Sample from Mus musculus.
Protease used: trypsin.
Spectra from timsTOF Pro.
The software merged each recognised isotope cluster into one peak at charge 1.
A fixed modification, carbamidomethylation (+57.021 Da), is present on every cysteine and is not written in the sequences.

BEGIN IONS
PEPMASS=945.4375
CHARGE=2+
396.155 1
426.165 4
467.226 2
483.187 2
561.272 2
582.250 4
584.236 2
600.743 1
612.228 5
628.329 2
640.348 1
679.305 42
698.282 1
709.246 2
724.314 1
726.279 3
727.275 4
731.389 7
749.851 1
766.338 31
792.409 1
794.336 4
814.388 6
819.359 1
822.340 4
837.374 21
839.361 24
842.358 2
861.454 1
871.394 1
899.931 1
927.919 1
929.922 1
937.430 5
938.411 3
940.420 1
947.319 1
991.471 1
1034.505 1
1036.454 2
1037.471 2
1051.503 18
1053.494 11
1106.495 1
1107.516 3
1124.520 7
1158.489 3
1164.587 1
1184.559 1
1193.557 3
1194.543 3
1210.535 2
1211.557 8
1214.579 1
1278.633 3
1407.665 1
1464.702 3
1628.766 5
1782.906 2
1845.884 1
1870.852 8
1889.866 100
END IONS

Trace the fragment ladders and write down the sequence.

Precursor record: m/z 945.4375 | charge 2+ | neutral mass 1888.860 Da.

y series | from C-terminus | start H2O + H+ (19.018):
y? 467.226: +448.208 = an unresolved gap
y? 582.250: +115.024 = D
y? 679.305: +97.055 = P
y? 766.338: +87.033 = S
y? 837.374: +71.036 = A
y? 1051.503: +214.129 = tentatively L/I + T, order unknown
y? 1164.587: +113.084 = L/I
y? 1278.633: +114.046 = N
y? 1407.665: +129.032 = E
y? 1464.702: +57.037 = G
What is left from the last y ion to MH+: 425.17 = an unresolved gap

b ladder, read from the N-terminal end, beginning with a proton (1.007):
b? 426.165: +425.158 = an unresolved gap
b? 483.187: +57.022 = G
b? 612.228: +129.041 = E
b? 726.279: +114.051 = N
b? 839.361: +113.082 = L/I
b? 1053.494: +214.133 = tentatively L/I + T, order unknown
b? 1124.520: +71.026 = A
b? 1211.557: +87.037 = S

Putting the steps together: (425.158 Da)GENL(214.133 Da)ASPD(448.208 Da). This is not a full sequence. Any L could be I.

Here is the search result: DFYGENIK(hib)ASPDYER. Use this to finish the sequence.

The gap of 425.158 is DFY, calculated 425.159.
The gap of 214.133 is K(hib), calculated 214.132.
The gap of 448.208 is YER, calculated 448.207.
Calculated mass 1888.848 Da; observed 1888.860 Da.

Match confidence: strong
Peak annotations:
b3	426.165
y3	467.226
b4	483.187
y4	582.250
a5	584.236
b5	612.228
y5	679.305
a6	698.282
b6-NH3	709.246
b6	726.279
y6	766.338
y13++	814.388
y7-H2O	819.359
b7-NH3	822.340
y7	837.374
b7	839.361
b8-NH3	1036.454
y8	1051.503
b8	1053.494
b9-H2O	1106.495
b9-NH3	1107.516
b9	1124.520
y9	1164.587
b10-H2O	1193.557
b10-NH3	1194.543
b10	1211.557
y10	1278.633
y11	1407.665
y12	1464.702
precursor	1889.866